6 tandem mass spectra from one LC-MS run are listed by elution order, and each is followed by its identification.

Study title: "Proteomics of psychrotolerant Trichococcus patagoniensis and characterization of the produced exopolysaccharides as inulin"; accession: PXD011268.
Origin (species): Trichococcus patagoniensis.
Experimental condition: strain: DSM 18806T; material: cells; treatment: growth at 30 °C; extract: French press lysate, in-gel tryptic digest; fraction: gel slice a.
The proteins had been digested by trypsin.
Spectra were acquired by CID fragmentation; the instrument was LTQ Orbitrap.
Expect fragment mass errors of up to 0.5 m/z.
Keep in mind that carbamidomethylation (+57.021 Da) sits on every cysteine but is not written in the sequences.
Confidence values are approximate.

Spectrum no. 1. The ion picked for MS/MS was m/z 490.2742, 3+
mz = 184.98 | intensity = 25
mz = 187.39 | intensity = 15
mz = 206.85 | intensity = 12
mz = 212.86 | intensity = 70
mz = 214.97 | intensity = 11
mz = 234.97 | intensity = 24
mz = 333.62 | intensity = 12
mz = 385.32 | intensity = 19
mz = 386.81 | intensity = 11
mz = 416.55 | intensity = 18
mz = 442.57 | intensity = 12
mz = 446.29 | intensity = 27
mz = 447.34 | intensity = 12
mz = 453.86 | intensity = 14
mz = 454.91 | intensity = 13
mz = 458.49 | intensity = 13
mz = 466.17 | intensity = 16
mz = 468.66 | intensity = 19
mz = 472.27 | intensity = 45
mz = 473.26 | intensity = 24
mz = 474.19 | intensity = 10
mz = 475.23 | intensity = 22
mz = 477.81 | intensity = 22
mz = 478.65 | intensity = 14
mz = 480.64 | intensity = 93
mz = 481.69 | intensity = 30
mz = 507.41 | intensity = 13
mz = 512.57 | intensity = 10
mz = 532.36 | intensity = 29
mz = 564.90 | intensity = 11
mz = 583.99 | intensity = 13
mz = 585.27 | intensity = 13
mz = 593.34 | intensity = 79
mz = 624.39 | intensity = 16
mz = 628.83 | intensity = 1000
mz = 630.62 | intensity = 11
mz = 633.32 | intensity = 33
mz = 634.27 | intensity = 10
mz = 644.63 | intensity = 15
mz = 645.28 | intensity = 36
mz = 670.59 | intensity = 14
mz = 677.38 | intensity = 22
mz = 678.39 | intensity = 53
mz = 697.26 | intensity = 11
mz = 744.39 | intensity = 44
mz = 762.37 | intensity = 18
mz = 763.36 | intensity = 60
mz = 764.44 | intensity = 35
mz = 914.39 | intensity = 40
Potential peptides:
  IVAGDVPDTLANKR	0.90
Identified fragments:
y11²⁺ 593.34
y12²⁺ 628.83
y13²⁺ 678.39
y8 914.39

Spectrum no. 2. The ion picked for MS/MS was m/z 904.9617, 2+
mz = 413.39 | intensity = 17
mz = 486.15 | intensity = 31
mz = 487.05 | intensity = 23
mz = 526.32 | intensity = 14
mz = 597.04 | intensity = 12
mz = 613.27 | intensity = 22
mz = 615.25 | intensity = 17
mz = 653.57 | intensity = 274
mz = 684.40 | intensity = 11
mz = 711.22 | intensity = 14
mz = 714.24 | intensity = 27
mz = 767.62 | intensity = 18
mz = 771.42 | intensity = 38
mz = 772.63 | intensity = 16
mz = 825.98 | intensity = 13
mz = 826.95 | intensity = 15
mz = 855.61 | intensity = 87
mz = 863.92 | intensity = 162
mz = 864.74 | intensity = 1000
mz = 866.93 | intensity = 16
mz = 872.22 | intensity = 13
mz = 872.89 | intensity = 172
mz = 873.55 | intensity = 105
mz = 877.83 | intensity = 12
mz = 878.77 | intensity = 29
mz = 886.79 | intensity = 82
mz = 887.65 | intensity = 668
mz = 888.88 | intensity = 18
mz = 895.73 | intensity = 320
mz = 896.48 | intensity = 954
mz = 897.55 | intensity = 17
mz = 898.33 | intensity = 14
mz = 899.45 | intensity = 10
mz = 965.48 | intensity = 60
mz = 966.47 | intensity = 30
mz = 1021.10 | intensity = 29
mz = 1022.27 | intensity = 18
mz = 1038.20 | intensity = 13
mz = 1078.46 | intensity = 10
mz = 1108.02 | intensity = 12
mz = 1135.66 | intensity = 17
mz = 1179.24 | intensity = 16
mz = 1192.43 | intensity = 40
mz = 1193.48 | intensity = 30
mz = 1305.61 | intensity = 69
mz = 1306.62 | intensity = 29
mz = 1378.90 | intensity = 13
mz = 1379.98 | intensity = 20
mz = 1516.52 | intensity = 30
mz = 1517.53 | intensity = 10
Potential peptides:
  QM(ox)LDLGGLGHSASLHTR	0.99
Identified fragments:
b4-H2O 486.15
y5 613.27
y13²⁺ 653.57
b7-NH3 714.24
y7 771.42
parent-H2O²⁺ 895.73
y9 965.48
y9 M+1 966.47
y12 1192.43
y12 M+1 1193.48
y13 1305.61
y13 M+1 1306.62
b15-NH3 1516.52
b15-NH3 M+1 1517.53

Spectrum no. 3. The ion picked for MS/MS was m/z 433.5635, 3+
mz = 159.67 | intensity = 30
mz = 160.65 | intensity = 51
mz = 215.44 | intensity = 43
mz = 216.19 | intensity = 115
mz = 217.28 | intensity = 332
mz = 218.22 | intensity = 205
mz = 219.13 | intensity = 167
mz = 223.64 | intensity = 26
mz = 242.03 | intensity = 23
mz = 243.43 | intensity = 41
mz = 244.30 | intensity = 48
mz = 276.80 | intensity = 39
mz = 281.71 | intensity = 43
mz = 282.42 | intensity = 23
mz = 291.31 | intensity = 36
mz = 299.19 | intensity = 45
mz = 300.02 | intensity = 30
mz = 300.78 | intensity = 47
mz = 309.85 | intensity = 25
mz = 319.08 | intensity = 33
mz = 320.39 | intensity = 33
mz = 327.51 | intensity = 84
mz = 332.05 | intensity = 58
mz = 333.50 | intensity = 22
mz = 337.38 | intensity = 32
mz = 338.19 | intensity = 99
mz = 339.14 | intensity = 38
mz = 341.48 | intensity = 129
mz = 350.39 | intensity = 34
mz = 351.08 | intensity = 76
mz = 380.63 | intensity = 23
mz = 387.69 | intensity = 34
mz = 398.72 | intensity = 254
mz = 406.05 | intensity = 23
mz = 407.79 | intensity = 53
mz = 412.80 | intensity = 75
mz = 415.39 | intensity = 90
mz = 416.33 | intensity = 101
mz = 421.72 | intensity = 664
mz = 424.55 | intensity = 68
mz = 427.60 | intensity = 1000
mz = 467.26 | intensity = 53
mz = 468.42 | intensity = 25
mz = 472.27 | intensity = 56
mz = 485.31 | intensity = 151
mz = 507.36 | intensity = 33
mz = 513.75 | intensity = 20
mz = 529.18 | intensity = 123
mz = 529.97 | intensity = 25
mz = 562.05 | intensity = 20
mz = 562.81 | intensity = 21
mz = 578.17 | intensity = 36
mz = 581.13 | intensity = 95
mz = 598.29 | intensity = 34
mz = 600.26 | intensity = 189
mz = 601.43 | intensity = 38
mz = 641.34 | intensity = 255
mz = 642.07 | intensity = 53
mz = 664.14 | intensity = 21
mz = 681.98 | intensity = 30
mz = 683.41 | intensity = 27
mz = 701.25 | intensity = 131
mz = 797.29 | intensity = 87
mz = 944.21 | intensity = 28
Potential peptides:
  QIDKLTDFYR	0.99
Identified fragments:
y2 338.19
b6²⁺ 350.39
b7-H2O²⁺ or y6-H2O²⁺ 398.72
parent-H2O³⁺ 427.60
b4 or y3 485.31
y8²⁺ 529.18
b9²⁺ 562.81
b5 598.29
y4 600.26
y4 M+1 601.43
y5 701.25

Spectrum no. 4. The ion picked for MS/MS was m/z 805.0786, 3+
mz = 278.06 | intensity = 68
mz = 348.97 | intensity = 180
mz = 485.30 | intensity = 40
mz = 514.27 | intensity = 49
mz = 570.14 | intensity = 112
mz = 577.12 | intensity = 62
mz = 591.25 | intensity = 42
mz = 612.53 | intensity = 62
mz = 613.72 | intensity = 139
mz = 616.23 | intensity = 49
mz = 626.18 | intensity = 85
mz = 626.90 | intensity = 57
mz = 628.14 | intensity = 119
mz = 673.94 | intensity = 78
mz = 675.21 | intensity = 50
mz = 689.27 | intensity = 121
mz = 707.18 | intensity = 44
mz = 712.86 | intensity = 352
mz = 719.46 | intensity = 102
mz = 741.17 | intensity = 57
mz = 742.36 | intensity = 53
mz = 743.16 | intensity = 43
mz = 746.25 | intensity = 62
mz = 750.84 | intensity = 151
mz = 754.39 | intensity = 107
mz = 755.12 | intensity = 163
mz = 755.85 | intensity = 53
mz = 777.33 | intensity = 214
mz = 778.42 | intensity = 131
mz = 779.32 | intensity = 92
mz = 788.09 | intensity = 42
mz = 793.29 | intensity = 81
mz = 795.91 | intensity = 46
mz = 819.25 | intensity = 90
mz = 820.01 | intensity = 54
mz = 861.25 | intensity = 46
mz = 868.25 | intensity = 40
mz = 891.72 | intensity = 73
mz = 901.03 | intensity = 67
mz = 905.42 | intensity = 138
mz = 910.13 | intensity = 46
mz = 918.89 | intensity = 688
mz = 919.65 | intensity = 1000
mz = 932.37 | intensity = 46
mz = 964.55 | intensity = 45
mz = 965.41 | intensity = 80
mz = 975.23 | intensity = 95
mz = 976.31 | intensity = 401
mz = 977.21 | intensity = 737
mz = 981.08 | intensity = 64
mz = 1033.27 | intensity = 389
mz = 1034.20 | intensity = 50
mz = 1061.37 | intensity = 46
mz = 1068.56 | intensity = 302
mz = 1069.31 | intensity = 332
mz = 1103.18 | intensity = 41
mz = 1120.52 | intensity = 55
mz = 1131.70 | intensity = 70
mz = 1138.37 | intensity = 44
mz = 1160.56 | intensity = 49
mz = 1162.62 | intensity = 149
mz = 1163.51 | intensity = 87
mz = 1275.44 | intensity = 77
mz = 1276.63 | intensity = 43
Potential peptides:
  YNAIDPQKHALWAKYEYFR	0.99
Identified fragments:
b2 278.06
b3 348.97
y3 485.30
b10²⁺ 570.14
b5 577.12
b11²⁺ 626.18
y10²⁺ 673.94
y16³⁺ 689.27
y17³⁺ 712.86
b12²⁺ 719.46
y18³⁺ 750.84
b13²⁺ 755.12
y5 777.33
y5 M+1 778.42
b14²⁺ 819.25
y6 905.42
y14²⁺ 918.89
y7 or y15²⁺ 976.31
y16²⁺ 1033.27
y17²⁺ 1068.56
b10 1138.37
y8 1162.62
y8 M+1 1163.51

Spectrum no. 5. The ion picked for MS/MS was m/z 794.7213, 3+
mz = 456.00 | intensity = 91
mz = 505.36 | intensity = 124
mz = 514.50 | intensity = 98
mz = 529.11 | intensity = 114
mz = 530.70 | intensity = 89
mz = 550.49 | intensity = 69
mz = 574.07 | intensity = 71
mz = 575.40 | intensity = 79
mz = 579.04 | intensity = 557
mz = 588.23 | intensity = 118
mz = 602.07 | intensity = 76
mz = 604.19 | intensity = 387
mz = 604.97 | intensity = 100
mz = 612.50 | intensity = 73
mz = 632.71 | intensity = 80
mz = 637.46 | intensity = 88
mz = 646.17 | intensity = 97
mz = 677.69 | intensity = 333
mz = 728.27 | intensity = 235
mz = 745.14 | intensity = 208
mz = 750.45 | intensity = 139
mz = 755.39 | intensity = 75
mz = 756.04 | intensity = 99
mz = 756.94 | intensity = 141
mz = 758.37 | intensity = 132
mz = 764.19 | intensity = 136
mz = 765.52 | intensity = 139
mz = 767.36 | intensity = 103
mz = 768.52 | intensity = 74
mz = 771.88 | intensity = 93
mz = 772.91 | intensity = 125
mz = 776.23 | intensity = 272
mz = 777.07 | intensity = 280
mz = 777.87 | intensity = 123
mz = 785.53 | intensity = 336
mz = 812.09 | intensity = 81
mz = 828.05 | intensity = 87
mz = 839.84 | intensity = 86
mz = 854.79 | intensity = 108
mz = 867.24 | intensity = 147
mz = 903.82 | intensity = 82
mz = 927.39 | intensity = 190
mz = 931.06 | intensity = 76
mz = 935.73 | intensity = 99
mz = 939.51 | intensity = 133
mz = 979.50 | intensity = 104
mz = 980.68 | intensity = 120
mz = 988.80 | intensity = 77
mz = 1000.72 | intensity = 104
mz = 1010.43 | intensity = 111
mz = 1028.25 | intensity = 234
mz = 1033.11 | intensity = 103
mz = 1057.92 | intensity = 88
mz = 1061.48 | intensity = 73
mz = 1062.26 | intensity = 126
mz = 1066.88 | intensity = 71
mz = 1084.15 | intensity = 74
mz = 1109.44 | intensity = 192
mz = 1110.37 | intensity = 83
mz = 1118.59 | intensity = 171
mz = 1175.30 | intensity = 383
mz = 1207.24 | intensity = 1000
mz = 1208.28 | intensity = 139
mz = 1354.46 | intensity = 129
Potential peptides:
  AGEEKDVVVTFPEDYQAEDLK	0.99
Identified fragments:
b10²⁺ 514.50
b11-H2O²⁺ 579.04
b11²⁺ 588.23
a6 602.07
y10²⁺ 604.19
y11²⁺ 677.69
y12²⁺ 728.27
b8 828.05
b9 927.39
b10 1028.25
b20-H2O²⁺ 1109.44
b20²⁺ or y19-H2O²⁺ 1118.59
b11 1175.30
y10 1207.24
y10 M+1 1208.28
y11 1354.46

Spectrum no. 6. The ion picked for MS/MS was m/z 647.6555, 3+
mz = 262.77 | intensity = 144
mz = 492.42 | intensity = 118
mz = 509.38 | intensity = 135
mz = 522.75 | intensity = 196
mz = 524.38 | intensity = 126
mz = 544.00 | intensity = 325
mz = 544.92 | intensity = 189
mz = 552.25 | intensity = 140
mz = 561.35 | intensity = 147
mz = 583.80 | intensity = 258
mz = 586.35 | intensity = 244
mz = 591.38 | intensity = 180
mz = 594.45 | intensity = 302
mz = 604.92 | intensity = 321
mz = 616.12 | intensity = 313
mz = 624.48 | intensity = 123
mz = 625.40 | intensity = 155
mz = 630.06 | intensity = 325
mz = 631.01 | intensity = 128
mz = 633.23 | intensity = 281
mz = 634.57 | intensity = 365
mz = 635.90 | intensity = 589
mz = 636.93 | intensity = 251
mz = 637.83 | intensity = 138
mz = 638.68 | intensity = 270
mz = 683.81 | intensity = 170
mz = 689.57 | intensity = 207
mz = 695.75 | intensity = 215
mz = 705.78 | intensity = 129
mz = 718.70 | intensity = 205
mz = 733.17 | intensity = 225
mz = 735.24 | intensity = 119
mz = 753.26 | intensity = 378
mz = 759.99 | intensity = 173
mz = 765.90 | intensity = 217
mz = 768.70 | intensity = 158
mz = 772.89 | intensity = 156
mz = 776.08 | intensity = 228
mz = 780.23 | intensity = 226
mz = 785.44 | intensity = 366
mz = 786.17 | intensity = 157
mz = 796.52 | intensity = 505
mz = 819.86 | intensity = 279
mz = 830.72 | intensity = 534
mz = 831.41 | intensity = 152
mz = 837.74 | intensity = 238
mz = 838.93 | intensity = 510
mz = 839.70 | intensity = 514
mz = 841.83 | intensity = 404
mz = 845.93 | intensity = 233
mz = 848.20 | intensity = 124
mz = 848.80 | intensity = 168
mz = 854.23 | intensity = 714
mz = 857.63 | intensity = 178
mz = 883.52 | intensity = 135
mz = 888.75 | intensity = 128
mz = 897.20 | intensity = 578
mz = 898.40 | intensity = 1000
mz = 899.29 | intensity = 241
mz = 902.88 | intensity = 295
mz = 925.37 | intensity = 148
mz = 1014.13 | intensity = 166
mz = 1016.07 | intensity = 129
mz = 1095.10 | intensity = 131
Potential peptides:
  MMATGIAGIGLATDSM(ox)SAVK	0.99
Identified fragments:
b12²⁺ 544.00
y12²⁺ 604.92
y13²⁺ 633.23
b15²⁺ 695.75
b8 733.17
y7-H2O 735.24
y7 753.26
y18²⁺ 839.70
b18²⁺ 848.20
y8 854.23
b19²⁺ 898.40
y9 925.37